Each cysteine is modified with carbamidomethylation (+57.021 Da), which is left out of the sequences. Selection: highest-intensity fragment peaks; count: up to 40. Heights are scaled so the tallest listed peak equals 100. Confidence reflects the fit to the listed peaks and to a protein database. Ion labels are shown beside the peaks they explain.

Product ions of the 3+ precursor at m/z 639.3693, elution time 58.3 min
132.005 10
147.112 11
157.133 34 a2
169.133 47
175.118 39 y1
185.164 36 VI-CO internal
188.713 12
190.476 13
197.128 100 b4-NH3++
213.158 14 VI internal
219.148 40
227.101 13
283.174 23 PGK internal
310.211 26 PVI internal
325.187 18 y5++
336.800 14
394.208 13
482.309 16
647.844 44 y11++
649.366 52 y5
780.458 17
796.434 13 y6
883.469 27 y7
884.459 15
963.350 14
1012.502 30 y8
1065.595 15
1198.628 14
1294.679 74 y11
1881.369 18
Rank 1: ALKPVIPGKESFPYTLR [0.90]
Mods: none | Molecular formula: C91H146N22O23 | Theoretical neutral mass: 1915.0931 Da | Precursor mass error: -3.7 ppm | Intensity explained: 65% | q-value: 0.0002 | Protein: Polyribonucleotide nucleotidyltransferase (pnp, A0A0K2GJQ2) | Residues: 408-424 | Taxon: Nitrospira moscoviensis | Order taken from the database: A1-I6, P7-K9, P13-L16

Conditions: Sample organism: Nitrospira moscoviensis. Recorded for this sample: run type: fraction series; strain: M-1; genome: NZ_CP011801.1; material: cells; medium: NOB mineral salts medium with nitrite; setting: membrane bioreactor, steady state; extract: soluble protein fraction, high pH reversed-phase fractionated; fraction: high pH fraction 7. Digestion enzyme: trypsin. Spectrometer: Q Exactive.